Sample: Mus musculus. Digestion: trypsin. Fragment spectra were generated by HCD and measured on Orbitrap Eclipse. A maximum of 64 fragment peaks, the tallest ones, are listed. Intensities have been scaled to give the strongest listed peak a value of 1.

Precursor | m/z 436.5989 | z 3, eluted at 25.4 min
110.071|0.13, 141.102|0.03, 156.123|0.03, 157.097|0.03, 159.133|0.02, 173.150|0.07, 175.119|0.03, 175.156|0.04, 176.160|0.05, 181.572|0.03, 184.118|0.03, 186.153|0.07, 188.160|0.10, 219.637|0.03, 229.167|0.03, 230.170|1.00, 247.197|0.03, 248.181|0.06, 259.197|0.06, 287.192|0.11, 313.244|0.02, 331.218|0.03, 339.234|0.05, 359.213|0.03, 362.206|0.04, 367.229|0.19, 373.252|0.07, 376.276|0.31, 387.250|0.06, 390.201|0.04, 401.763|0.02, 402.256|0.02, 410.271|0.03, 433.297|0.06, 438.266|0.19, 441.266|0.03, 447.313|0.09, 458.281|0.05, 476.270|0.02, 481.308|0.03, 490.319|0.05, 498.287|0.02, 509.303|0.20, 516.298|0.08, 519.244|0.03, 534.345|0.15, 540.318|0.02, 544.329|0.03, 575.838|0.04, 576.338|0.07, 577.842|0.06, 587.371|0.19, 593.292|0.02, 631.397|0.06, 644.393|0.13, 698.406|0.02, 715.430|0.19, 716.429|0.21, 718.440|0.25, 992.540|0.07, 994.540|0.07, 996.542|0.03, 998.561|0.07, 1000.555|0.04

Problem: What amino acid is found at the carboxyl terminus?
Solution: Lysine, K.

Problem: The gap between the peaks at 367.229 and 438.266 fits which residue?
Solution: gap=71.037; residue=alanine (A); residue mass=71.037

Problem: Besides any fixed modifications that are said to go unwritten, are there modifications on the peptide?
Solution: Yes, report a TMT 6/10/11-plex tag on the N-terminus and a TMT 6/10/11-plex tag on K9.

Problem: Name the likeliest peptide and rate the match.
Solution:
* [TMT6plex]-HAAPAPSAK[TMT6plex] (very high)

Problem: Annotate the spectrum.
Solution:
ion	m/z
y1+	376.28
y2+	447.31
y3+	534.35
y4+	631.40
b1+	367.23
b1++	184.12
b2+	438.27
b2++	219.64
b3+	509.30
a1+	339.23
a2+	410.27
a3+	481.31
imm(H)	110.07
tag ion	230.17

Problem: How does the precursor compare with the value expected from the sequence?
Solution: The theoretical value, m/z 436.5994, yields a relative error of -1.1 ppm.